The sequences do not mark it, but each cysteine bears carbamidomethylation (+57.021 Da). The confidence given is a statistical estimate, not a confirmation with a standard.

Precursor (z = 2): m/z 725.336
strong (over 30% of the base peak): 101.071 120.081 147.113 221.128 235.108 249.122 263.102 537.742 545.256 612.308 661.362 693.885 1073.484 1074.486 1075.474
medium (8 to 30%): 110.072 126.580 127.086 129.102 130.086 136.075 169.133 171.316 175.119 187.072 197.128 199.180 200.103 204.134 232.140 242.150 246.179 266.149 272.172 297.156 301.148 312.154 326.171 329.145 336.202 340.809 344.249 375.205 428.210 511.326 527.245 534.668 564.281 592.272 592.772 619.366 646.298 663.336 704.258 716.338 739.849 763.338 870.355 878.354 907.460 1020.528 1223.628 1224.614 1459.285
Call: TFQPGSWTPEDGK (very high, 99%)
Mods: none; Theoretical neutral mass: 1448.6572 Da; Matched intensity: 44%; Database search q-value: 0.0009; Source protein: NADH dehydrogenase [ubiquinone] 1 alpha subcomplex assembly factor 2 (Ndufaf2, Q59J78); Residues: 152-164; Neutral mass: 1448.657 Da
Assigned peaks: 101.071: Imm-Q, 120.081: Imm-F, 129.102: y1-18, 130.086: y1-17, 147.113: y1, 204.134: y2, 221.128: a2, 249.122: b2, 301.148: y3-18, 527.245: y5-18, 545.256: y5, 592.272: y11-18^2, 646.298: y6, 716.338: precursor-18^2, 1073.484: y10, 1074.486: y10 iso1

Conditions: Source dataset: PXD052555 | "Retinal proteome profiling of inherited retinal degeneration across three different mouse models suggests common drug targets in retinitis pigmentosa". Sample origin: Mus musculus. Conditions of this sample: material: retina; genotype: wild type; health: healthy; time: postnatal day 38; setting: dark rearing to postnatal day 28, then cyclic light rearing for 9 days; sex: female. Peptides were generated by digestion with trypsin. Fragmentation by HCD; spectra measured on Q Exactive.